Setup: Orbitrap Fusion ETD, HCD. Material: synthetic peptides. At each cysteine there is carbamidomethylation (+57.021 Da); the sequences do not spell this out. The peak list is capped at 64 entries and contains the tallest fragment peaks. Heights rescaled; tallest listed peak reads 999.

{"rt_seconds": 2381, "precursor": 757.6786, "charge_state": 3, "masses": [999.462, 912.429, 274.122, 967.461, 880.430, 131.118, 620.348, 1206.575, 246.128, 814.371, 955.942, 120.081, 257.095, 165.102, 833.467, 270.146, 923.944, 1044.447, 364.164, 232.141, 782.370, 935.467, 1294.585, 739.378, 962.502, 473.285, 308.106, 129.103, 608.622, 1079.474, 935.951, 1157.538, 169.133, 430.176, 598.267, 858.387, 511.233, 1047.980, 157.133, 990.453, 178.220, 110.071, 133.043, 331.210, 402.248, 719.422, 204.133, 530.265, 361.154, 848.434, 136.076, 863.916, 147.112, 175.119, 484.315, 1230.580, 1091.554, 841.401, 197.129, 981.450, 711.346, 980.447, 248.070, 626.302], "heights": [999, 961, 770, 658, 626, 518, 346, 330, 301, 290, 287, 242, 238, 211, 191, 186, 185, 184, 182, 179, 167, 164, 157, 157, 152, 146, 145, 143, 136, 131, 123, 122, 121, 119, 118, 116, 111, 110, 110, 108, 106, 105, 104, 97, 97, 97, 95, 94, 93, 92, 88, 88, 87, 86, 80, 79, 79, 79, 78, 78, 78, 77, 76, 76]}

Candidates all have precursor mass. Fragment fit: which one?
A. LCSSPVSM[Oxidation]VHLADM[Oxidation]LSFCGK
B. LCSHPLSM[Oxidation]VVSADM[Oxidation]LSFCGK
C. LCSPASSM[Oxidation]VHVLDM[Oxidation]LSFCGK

Option A. Count of matched b and y ions: 18 for A, 15 for B and 12 for C.

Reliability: 0.99
Identified fragments:
- y18 2+, 999.46
- y16 2+, 912.43
- b2, 274.12
- y18-CH4SO 2+, 967.46
- y16-CH4SO 2+, 880.43
- a2, 246.13
- y14 2+, 814.37
- y17 2+, 955.94
- F immonium, 120.08
- y17-CH4SO 2+, 923.94
- y9, 1044.45
- y3, 364.16
- y14-CH4SO 2+, 782.37
- y11, 1294.59
- FC internal, 308.11
- y1-H2O, 129.10
- y19 2+, 1079.47
- y10, 1157.54
- PV-CO internal, 169.13
- b4-H2O, 430.18
- y5, 598.27
- y7, 858.39
- y4, 511.23
- y18-H2O 2+, 990.45
- H immonium, 110.07
- C(cam) immonium, 133.04
- y2, 204.13
- PVSM[Oxidation]V internal, 530.27
- b3, 361.15
- y15 2+, 863.92
- y1, 147.11
- y11-CH4SO, 1230.58
- PV internal, 197.13
- y9-CH4SO M+1, 981.45
- y6, 711.35
- y9-CH4SO, 980.45
- CS internal, 248.07
- b6-H2O, 626.30